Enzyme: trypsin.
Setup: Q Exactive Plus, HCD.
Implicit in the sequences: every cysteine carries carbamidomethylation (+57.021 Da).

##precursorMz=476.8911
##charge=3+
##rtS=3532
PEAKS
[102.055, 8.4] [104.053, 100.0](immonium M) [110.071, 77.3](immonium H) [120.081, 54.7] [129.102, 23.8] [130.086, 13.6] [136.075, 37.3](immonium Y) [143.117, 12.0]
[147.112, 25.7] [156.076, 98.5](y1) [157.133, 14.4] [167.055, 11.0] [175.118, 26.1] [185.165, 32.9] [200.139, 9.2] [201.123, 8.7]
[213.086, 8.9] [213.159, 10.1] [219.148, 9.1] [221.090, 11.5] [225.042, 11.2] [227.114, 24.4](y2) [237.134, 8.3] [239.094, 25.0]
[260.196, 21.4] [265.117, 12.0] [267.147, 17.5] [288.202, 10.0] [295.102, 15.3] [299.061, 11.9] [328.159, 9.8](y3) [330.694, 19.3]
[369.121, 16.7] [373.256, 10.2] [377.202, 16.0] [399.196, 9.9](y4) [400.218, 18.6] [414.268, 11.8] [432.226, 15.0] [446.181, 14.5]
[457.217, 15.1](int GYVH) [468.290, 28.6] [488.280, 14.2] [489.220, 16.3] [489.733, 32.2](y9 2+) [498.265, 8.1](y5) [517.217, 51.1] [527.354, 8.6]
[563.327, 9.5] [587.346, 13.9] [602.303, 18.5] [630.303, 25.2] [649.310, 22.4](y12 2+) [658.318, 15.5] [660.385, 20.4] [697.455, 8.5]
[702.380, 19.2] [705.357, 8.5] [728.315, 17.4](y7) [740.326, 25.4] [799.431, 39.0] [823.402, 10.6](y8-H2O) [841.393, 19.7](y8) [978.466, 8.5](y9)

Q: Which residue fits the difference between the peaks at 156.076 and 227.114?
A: Gap: 71.038 | Match: alanine (A) | Residue mass: 71.037

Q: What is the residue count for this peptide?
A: Peptide length = 13 residues.

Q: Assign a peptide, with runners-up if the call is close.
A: MGYVHIDDVATAH
Est. probability: 0.99

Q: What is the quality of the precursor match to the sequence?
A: The m/z calculates to 476.8907, so the error is +0.8 ppm.

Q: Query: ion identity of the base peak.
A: The ion immonium M gives the peak at m/z 104.053; it corresponds to the immonium ion of methionine.